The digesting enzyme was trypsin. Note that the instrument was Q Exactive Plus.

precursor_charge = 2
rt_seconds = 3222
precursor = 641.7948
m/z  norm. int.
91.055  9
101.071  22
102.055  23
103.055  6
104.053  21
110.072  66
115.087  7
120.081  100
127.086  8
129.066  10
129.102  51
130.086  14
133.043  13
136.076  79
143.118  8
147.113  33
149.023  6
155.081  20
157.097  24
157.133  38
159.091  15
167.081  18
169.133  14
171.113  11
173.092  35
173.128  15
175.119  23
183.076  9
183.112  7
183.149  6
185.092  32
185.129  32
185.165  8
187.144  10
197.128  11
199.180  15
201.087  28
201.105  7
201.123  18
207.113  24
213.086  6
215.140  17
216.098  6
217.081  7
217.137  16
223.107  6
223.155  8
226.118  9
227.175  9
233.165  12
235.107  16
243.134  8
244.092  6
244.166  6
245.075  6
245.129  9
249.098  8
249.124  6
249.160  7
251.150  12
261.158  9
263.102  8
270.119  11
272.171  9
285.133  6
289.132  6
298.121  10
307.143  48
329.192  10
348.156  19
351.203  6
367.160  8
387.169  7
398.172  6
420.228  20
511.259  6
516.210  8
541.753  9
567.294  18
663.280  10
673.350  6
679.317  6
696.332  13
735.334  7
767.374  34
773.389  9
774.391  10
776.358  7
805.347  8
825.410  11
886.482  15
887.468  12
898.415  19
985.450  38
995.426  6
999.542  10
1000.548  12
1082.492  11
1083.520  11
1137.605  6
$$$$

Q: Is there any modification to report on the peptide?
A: Yes, this peptide has carbamidomethylation on C10.

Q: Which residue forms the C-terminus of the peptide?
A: The residue is lysine (K).

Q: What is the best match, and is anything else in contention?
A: EAPSMAEFLC(cam)K 0.99

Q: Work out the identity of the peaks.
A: y1 +K 147.113; y2 +C(cam) 307.143; y3 +L 420.228; y4 +F 567.294; y5 +E 696.332; y6 +A 767.374; y7 +M 898.415; y8 +S 985.450; y9 +P 1082.492; y9²⁺ 541.753; b2 +EA 201.087; b5 +PSM 516.210; y1-H2O 129.102; y1-NH3 130.086; y2-H2O 289.132; y5-NH3 679.317; b2-H2O 183.076; b4-H2O 367.160; a1 102.055; a2 173.092; int AEF 348.156; int APSM 387.169; int PSMAEF 663.280; M immonium 104.053; F immonium 120.081; C(cam) immonium 133.043

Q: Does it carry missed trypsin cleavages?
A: No.

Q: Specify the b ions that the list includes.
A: b2 and b5.

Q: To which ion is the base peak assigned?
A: The signal at m/z 120.081 corresponds to F immonium, namely the immonium ion of phenylalanine.

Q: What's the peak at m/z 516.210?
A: The identity of the m/z 516.210 peak is b5: the first 5 residues (EAPSM), charge 1+.